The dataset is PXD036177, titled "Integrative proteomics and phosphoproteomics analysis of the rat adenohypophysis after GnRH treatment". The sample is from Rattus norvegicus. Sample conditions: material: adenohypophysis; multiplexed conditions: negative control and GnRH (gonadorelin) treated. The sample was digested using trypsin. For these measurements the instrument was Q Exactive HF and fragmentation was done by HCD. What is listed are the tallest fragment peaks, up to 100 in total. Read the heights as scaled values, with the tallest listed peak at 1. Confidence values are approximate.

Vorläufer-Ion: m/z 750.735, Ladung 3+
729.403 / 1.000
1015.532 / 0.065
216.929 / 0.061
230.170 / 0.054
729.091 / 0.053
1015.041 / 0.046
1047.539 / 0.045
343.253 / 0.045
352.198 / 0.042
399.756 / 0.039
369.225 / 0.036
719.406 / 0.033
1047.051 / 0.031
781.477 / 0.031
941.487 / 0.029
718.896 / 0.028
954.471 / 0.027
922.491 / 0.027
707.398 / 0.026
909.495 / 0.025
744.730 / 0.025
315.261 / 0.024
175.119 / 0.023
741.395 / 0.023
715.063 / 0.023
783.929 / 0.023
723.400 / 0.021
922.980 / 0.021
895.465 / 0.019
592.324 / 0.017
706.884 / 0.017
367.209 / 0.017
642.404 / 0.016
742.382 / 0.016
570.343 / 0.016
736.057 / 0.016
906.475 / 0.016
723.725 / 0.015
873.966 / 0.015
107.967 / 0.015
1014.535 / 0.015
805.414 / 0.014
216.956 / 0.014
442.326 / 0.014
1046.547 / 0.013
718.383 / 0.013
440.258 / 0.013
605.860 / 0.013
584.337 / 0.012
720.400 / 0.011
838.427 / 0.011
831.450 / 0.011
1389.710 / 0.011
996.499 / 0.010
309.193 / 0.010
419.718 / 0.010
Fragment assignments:
- 175.119: y(1)
- 230.170: whole tag
- 315.261: a(1)
- 343.253: b(1)
- 352.198: y(3)-NH3
- 369.225: y(3)
- 399.756: b(5)²⁺
- 419.718: y(8)²⁺
- 440.258: y(4)
- 442.326: b(2)
- 584.337: b(9)²⁺
- 642.404: b(4)
- 706.884: b(12)²⁺
- 729.403: precursor-CH4SO³⁺
- 744.730: precursor-H2O³⁺
- 781.477: b(5)-NH3
- 783.929: b(14)²⁺
- 831.450: y(9)-CH4SO
- 838.427: y(8)
- 941.487: b(17)²⁺
- 954.471: y(19)²⁺
- 996.499: y(10)
Peptide matches:
1. (tmt)-IVAERPGTNSTGPGPM(ox)APPR	high
Mods: a TMT 6/10/11-plex tag on the N-terminus and oxidation on M16 | Chemical formula: C93[13C]4H161N28[15N]O30S | Theoretical neutral mass: 2249.1789 Da | Intensity explained: 65% | Bond coverage: 11 of 19 | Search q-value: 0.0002 | Precursor neutral mass: 2249.183 Da | Stretches of unproven order: A3-E4, P6-N9, T11-G12, P13-G14, P15-M16